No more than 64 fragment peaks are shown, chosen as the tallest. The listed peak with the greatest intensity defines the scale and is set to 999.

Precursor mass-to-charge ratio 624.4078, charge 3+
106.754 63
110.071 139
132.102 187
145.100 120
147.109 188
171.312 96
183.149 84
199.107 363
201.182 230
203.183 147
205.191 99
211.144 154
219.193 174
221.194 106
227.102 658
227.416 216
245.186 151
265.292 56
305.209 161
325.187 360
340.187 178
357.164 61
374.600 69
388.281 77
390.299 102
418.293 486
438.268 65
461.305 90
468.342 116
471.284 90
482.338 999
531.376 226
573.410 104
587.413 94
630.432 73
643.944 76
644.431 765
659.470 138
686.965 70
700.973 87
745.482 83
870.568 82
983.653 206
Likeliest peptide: (+304.21)-LLK(+304.21)PLNIPELL
Chance of being right: 99%
Other contenders: none in contention
PTMs: an iTRAQ 8-plex tag on the N-terminus and an iTRAQ 8-plex tag on K3; Chemical formula: C75[13C]14H155N19[15N]2O21; Monoisotopic mass: 1870.2117 Da; Matched intensity: 65%; Cleavages seen: 8 of 10; Measured neutral mass: 1870.202 Da
Annotated peaks:
132.102 → y1
245.186 → y2
471.284 → y4
418.293 → b1
531.376 → b2
482.338 → b3^2+
587.413 → b5^2+
644.431 → b6^2+
700.973 → b7^2+
870.568 → b10^2+
390.299 → a1
183.149 → PL-CO internal
199.107 → PE-CO internal
211.144 → PL internal
227.102 → PE internal
325.187 → PLN internal
340.187 → IPE internal
438.268 → PLNI internal
305.209 → cleaved tag

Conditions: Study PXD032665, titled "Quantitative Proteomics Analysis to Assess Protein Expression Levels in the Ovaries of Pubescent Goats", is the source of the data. Taxon: Capra hircus. Sample conditions: strain: Anhui white goat; material: ovary; itraq mix: prepubertal and pubertal ovaries. The protease here was trypsin. Run on Q Exactive HF.